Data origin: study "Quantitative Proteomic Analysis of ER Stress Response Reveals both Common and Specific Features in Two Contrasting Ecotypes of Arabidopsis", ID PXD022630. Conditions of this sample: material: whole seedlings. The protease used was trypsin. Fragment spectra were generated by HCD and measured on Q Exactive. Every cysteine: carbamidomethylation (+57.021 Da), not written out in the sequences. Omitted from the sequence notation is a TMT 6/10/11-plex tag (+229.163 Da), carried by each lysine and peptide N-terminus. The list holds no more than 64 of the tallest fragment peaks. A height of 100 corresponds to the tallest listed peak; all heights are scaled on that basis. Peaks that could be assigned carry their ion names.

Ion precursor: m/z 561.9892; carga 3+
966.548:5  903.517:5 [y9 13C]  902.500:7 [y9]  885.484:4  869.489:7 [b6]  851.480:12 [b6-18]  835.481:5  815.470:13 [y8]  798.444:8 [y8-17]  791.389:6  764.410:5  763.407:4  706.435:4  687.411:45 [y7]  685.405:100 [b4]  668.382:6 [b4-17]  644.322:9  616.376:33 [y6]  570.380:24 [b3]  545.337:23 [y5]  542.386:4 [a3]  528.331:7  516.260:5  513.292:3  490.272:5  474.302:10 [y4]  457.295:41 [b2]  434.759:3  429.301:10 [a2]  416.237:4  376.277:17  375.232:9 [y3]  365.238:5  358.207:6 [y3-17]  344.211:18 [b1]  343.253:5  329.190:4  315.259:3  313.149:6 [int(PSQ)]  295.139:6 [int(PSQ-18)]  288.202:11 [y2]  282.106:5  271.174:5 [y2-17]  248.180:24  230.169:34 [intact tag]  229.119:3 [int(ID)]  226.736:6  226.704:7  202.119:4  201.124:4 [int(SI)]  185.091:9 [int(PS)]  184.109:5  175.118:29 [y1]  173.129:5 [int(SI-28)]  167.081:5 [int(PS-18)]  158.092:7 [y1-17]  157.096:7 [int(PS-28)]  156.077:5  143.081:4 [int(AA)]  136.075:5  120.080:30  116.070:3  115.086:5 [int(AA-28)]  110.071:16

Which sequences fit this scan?
NLIDPSQAAAVSIR (confidence 99%)

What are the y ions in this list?
y1, y2, y3, y4, y5, y6, y7, y8 and y9.

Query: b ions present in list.
b1, b2, b3, b4 and b6.

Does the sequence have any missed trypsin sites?
No, none.